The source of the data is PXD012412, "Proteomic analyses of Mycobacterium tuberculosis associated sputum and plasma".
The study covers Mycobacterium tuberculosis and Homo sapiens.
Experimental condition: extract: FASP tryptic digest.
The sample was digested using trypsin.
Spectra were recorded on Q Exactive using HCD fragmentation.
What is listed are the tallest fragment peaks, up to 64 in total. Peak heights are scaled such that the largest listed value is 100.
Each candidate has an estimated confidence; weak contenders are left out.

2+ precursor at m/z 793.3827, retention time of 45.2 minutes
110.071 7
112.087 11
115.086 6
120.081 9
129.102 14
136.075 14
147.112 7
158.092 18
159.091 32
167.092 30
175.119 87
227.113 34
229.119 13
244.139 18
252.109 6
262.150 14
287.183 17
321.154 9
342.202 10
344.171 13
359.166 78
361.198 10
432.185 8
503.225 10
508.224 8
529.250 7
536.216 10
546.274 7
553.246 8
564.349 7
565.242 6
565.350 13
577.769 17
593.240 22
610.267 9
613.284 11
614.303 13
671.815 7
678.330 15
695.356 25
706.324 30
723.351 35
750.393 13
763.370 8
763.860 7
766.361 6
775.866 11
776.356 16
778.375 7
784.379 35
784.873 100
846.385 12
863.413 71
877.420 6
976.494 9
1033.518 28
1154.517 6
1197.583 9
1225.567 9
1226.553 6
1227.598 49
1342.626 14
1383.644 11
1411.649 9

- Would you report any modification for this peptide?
  Yes. Modification entry: carbamidomethylation on H4.

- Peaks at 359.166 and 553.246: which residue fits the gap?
  The distance between the peaks is 194.080, which fits the residue mass of histidine (H) with carbamidomethylation, 194.080.

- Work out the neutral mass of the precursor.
  1584.751 Da, which is the difference m/z − 1.00728 multiplied by 2.

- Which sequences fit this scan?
  SRDH(cam)GLPGYNAWR (confidence 0.90)

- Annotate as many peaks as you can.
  [(784.87, "parent-NH3 2+"), (175.12, "y1"), (359.17, "b3"), (863.41, "y7"), (1227.60, "y10"), (723.35, "b6"), (784.38, "parent-H2O 2+"), (227.11, "b2-NH3"), (159.09, "imm(W)"), (706.32, "b12 2+"), (1033.52, "y9"), (695.36, "a6"), (593.24, "b5-NH3"), (244.14, "b2"), (158.09, "y1-NH3"), (577.77, "b10 2+"), (1342.63, "y11"), (136.08, "imm(Y)"), (344.17, "y2-NH3"), (614.30, "y10 2+"), (846.39, "y7-NH3"), (1383.64, "a12"), (613.28, "b11 2+"), (112.09, "imm(R-NH3)"), (536.22, "b4-NH3"), (503.23, "int. PGYNA"), (361.20, "y2"), (610.27, "b5"), (976.49, "y8"), (1411.65, "b12"), (1225.57, "b11"), (432.19, "int. PGYN"), (553.25, "b4"), (110.07, "imm(H)"), (529.25, "y4-NH3"), (546.27, "y4"), (671.82, "y11 2+"), (252.11, "int. H(cam)G"), (766.36, "y6"), (877.42, "b8")]